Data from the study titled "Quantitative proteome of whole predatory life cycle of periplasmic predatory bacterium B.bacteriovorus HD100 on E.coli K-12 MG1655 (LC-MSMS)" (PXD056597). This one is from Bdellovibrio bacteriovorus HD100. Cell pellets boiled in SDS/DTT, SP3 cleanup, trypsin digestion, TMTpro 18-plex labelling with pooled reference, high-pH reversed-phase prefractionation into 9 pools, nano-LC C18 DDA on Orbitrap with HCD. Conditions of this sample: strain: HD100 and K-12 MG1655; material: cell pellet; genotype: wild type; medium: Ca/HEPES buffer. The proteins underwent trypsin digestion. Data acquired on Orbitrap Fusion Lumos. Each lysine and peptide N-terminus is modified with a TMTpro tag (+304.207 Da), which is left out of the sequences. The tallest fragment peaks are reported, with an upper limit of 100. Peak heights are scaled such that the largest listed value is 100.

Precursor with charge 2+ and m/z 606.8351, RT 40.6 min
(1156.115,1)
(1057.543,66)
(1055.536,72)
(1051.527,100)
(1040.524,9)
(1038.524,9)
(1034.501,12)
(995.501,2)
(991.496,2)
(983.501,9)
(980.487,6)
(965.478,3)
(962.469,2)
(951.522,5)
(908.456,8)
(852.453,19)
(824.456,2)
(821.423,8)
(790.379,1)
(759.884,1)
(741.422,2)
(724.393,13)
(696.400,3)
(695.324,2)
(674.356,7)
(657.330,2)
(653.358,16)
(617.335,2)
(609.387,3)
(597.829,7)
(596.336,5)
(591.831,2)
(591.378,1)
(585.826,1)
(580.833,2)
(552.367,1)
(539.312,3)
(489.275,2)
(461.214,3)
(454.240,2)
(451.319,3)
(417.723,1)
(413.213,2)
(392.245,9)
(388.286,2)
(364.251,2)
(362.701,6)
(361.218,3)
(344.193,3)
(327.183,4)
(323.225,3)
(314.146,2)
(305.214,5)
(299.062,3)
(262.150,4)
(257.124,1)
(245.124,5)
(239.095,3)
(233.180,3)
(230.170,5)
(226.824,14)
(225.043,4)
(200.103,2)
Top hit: SFGGAQVSR
Est. probability: 99%
Precursor error: -2.2 ppm | Share of listed intensity explained: 25% | Backbone bonds with an ion: 7 of 8 | Source protein: succinate dehydrogenase (sdhA, Q6MRQ0) | Protein positions: 148-156
Labelled peaks: 262.15 -> y_2, 361.22 -> y_3, 489.28 -> y_4, 617.34 -> y_6, 674.36 -> y_7, 821.42 -> y_8, 392.25 -> b_1, 539.31 -> b_2, 596.34 -> b_3, 653.36 -> b_4, 724.39 -> b_5, 852.45 -> b_6, 951.52 -> b_7, 245.12 -> y_2-NH3, 344.19 -> y_3-NH3, 657.33 -> y_7-NH3, 364.25 -> a_1, 696.40 -> a_5, 824.46 -> a_6, 597.83 -> precursor-H2O^2, 257.12 -> internal GAQ, 314.15 -> internal GGAQ, 305.21 -> intact tag